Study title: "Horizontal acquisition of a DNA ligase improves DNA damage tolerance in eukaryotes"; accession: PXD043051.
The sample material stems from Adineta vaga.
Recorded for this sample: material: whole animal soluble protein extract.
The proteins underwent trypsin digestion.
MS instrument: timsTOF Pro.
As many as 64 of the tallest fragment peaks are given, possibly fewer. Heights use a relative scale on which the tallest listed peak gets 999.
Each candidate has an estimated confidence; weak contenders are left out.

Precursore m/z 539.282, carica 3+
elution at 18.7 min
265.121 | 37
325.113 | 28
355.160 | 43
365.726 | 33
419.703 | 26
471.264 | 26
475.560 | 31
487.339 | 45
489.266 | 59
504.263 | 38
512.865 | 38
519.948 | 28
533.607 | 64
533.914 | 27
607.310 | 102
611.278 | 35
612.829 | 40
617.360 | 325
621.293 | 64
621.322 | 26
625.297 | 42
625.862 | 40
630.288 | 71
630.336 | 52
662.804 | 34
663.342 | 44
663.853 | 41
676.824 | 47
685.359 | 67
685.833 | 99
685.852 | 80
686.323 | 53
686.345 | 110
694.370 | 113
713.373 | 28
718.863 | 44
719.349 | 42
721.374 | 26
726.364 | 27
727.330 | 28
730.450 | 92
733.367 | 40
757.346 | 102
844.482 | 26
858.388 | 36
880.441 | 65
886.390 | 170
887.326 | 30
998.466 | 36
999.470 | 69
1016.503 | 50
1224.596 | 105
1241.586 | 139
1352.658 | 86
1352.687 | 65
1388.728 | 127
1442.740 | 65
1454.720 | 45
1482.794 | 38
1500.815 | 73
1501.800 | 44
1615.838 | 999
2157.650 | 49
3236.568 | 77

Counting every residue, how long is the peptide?
13 amino acid residues.

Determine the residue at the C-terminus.
Lysine, K.

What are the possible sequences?
DIERNEELKDQVK (99%)

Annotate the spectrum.
489.266: y4, 617.360: y5, 730.450: y6, 365.726: y6²⁺, 694.370: y11²⁺, 1500.815: y12, 757.346: b6, 886.390: b7, 999.470: b8, 685.833: b11²⁺, 471.264: y4-H2O, 621.322: y10-NH3²⁺, 685.359: y11-H2O²⁺, 685.852: y11-NH3²⁺, 1482.794: y12-H2O, 611.278: b5-NH3, 1224.596: b10-H2O, 1352.658: b11-H2O, 676.824: b11-H2O²⁺, 726.364: b12-H2O²⁺, 533.607: precursor-NH3³⁺, 1615.838: precursor

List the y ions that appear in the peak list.
y4, y5, y6, y11 and y12.